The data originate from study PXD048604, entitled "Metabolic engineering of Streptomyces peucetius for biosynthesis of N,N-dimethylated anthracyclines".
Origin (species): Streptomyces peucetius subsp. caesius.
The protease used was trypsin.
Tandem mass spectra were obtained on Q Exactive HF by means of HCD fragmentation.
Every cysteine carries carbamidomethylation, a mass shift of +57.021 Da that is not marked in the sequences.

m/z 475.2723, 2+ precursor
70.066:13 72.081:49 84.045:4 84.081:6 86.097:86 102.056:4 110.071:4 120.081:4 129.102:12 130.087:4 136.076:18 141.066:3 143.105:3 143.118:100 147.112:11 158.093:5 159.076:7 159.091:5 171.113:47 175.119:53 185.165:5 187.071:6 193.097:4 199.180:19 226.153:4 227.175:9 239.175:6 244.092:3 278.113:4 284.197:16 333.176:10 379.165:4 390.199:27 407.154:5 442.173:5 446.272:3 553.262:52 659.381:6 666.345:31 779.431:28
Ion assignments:
- y1 +K, 147.112
- y3 +GE, 333.176
- y4 +G, 390.199
- y5 +Y, 553.262
- y6 +L, 666.345
- y7 +I, 779.431
- b2 +AV, 171.113
- b3 +I, 284.197
- y1-H2O, 129.102
- y1-NH3, 130.087
- a2, 143.118
- int(GE-CO), 159.076
- int(GE), 187.071
- int(IL-CO), 199.180
- int(IL), 227.175
- int(GGE), 244.092
- int(YGG), 278.113
- int(YGGE), 407.154
- Imm-V, 72.081
- Imm-E-H2O, 84.045
- Imm-K-NH3, 84.081
- Imm-L/I, 86.097
- Imm-E, 102.056
- Imm-Y, 136.076
Best candidate: AVILYGGEK
Assignment confidence: almost certain
Other candidates: n/a
Modifications: none
Calculated mass: 948.5280 Da
Precursor error: +2.1 ppm
Bond coverage: 6 of 8
Protein: Enoyl-CoA hydratase-related protein (OGH68_25760, A0ABY6IED3)
Residues: 47-55
Protein's organism: Streptomyces peucetius
Observed mass: 948.530 Da